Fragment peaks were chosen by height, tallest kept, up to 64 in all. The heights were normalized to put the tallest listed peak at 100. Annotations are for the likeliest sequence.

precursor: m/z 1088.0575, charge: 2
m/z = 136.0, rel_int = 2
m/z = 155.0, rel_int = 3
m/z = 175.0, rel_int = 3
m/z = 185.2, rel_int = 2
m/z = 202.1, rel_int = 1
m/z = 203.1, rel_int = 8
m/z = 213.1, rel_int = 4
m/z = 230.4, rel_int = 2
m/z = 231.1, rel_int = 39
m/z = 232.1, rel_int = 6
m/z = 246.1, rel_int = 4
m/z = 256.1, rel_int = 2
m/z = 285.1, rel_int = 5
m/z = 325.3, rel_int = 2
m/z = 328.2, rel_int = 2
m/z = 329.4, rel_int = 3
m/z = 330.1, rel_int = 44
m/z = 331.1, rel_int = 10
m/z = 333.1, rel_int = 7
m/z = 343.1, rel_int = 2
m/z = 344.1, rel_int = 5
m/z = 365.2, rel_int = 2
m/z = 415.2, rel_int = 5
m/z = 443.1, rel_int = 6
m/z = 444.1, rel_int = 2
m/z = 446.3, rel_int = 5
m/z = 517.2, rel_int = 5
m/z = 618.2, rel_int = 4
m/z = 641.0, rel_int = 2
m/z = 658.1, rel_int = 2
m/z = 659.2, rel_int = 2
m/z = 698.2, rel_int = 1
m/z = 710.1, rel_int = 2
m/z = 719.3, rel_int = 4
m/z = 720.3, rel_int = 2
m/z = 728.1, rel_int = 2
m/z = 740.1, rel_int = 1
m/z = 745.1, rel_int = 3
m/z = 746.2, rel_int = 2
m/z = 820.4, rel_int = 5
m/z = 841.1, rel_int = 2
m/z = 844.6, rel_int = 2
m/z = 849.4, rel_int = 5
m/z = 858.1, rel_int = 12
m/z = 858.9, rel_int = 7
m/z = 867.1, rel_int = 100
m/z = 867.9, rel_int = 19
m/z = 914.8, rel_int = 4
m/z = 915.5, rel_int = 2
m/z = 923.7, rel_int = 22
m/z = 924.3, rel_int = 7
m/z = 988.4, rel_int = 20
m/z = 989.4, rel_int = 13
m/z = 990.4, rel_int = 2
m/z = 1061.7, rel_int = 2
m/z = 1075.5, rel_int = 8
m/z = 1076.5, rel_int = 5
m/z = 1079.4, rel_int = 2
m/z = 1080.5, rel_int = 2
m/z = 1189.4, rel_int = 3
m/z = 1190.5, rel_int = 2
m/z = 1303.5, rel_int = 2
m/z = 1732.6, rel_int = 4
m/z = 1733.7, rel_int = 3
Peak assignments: 175.0 [y1], 246.1 [y2], 333.1 [y3], 446.3 [y4], 517.2 [y5], 618.2 [y6], 719.3 [y7], 820.4 [y8], 988.4 [y10], 1075.5 [y11], 1189.4 [y12], 1732.6 [y18], 867.1 [y18++], 923.7 [y19++], 231.1 [b2], 330.1 [b3], 443.1 [b4], 858.1 [y18-H2O++], 213.1 [b2-H2O], 203.1 [a2], 415.2 [a4], 444.1 [b4 isotope], 720.3 [y7 isotope], 989.4 [y10 isotope], 1076.5 [y11 isotope], 1190.5 [y12 isotope], 1733.7 [y18 isotope]
Match: VMVLPGTSSNNSPATTTALSAR
Reliability: almost certain, 99%
Modified residues: none; Calculated monoisotopic mass: 2174.1001 Da; Precursor mass error: +0.1 ppm; Observed mass: 2174.100 Da

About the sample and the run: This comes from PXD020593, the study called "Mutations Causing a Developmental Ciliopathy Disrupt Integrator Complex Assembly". Organisms in this study: Drosophila melanogaster and Homo sapiens. Protein cleavage by trypsin. Acquisition was done on Orbitrap Fusion. MS2 resolution: low (0.5 m/z tolerance).